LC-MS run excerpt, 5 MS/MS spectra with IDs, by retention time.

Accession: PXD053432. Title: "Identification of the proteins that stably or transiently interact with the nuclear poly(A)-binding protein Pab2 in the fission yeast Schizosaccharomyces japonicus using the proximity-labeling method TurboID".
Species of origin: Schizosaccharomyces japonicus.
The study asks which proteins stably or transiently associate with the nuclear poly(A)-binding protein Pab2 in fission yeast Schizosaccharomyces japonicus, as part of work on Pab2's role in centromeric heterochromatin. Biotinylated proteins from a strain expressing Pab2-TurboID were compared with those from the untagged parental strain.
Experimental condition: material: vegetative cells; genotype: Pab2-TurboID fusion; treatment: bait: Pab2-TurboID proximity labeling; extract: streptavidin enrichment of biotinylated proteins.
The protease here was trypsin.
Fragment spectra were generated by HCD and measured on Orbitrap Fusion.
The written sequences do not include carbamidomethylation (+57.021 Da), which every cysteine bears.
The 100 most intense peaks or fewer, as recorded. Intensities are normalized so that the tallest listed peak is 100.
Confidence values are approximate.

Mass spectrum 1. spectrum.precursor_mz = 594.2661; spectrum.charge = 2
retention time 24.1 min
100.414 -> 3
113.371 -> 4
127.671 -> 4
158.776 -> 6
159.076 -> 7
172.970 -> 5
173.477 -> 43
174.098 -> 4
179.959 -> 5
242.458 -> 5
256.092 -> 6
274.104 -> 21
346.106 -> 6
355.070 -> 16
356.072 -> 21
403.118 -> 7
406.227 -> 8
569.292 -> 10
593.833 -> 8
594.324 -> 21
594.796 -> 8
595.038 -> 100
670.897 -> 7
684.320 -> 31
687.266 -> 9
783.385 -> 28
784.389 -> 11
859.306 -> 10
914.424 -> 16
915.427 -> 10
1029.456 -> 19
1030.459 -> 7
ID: TGDMVDYTTGK
Probability: 0.99
Competing matches: n/a
PTMs: none
Formula: C49H78N12O20S
Monoisotopic mass: 1186.5176 Da
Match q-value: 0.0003
Species: Schizosaccharomyces japonicus
Precursor neutral mass: 1186.518 Da
Labelled peaks: 406.227 is y(4), 569.292 is y(5), 684.320 is y(6), 783.385 is y(7), 914.424 is y(8), 1029.456 is y(9), 159.076 is b(2), 274.104 is b(3), 256.092 is b(3)-H2O, 784.389 is y(7)+i, 915.427 is y(8)+i, 1030.459 is y(9)+i

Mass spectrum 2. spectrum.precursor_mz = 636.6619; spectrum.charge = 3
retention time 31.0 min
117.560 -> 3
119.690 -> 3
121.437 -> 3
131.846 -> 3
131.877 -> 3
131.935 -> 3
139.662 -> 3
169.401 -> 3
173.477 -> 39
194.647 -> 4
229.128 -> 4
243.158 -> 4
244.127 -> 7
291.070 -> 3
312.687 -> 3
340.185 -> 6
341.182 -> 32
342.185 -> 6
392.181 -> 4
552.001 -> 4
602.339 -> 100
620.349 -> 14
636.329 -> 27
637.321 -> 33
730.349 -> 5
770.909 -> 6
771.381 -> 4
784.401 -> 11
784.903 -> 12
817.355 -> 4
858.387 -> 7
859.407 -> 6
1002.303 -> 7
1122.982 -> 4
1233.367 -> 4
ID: RDTEEVQKEPELLPPQ
Probability: 0.90
Competing matches: n/a
PTMs: none
Formula: C82H134N22O30
Monoisotopic mass: 1906.9636 Da
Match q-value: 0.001
Species: Schizosaccharomyces japonicus
Precursor neutral mass: 1906.964 Da
Labelled peaks: 244.127 is y(2), 341.182 is y(3), 730.349 is b(6), 858.387 is b(7), 784.401 is b(13)^2, 342.185 is y(3)+i, 784.903 is b(13)^2+i

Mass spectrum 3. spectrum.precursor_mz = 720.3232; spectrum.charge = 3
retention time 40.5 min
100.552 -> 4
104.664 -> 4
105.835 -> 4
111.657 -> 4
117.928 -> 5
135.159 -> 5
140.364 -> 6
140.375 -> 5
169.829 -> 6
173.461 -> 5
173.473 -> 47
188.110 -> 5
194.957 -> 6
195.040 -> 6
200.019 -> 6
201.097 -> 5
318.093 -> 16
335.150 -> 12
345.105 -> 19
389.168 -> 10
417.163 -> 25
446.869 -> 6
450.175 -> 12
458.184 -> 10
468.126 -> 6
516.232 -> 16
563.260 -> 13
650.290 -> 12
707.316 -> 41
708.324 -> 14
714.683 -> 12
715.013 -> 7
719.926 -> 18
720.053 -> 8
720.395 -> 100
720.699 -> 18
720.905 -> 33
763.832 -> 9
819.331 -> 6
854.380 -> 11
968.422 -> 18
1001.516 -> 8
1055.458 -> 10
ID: DSDVVVTETGTSNFGSLDCR
Probability: 0.99
Competing matches: n/a
PTMs: only the fixed ones
Formula: C87H139N25O37S
Monoisotopic mass: 2157.9484 Da
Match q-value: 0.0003
Precursor neutral mass: 2157.948 Da
Labelled peaks: 335.150 is y(2), 450.175 is y(3), 563.260 is y(4), 650.290 is y(5), 707.316 is y(6), 854.380 is y(7), 968.422 is y(8), 1055.458 is y(9), 318.093 is b(3), 417.163 is b(4), 516.232 is b(5), 763.832 is y(14)-H2O^2, 389.168 is a(4), 708.324 is y(6)+i

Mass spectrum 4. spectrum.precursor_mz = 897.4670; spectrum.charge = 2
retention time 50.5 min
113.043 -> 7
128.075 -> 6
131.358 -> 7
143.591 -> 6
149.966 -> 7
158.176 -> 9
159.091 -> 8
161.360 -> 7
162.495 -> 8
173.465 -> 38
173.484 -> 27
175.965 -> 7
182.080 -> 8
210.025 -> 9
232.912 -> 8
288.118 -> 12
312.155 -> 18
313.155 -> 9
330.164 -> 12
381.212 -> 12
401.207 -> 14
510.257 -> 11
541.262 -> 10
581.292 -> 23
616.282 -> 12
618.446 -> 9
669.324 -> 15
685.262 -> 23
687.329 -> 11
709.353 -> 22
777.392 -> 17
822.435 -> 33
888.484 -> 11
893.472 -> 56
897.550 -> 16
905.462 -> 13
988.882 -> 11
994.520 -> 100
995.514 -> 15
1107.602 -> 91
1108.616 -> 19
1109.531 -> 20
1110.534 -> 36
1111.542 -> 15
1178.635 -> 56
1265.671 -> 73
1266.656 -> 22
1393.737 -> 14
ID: LSEAQSALTALQAEYAK
Probability: 0.99
Competing matches: n/a
PTMs: none
Formula: C78H128N20O28
Monoisotopic mass: 1792.9207 Da
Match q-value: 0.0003
Species: Schizosaccharomyces japonicus
Precursor neutral mass: 1792.919 Da
Labelled peaks: 381.212 is y(3), 510.257 is y(4), 581.292 is y(5), 709.353 is y(6), 822.435 is y(7), 893.472 is y(8), 994.520 is y(9), 1107.602 is y(10), 1178.635 is y(11), 1265.671 is y(12), 1393.737 is y(13), 330.164 is b(3), 401.207 is b(4), 687.329 is b(7), 312.155 is b(3)-H2O, 669.324 is b(7)-H2O, 1266.656 is b(13)-H2O, 288.118 is int SEA

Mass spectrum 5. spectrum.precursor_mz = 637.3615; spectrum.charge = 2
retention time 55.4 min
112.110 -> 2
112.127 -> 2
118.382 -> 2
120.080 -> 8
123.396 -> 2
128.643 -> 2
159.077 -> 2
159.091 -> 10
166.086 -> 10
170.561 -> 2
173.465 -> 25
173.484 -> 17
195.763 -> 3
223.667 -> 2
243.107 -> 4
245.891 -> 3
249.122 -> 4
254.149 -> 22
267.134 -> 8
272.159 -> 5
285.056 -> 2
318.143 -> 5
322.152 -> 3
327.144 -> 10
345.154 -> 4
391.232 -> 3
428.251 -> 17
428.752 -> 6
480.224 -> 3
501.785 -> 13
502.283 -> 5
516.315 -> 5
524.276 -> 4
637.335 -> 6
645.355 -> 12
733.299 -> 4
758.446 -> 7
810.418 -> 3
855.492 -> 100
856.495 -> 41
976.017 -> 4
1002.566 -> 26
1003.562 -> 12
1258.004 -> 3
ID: GTIFPIEEIVR
Probability: 0.99
Competing matches: n/a
PTMs: none
Formula: C59H96N14O17
Monoisotopic mass: 1272.7078 Da
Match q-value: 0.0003
Species: Schizosaccharomyces japonicus
Precursor neutral mass: 1272.708 Da
Labelled peaks: 516.315 is y(4), 645.355 is y(5), 758.446 is y(6), 855.492 is y(7), 428.251 is y(7)^2, 1002.566 is y(8), 501.785 is y(8)^2, 159.077 is b(2), 272.159 is b(3), 254.149 is b(3)-H2O, 120.080 is imm(F), 428.752 is y(7)^2+i, 502.283 is y(8)^2+i, 856.495 is y(7)+i, 1003.562 is y(8)+i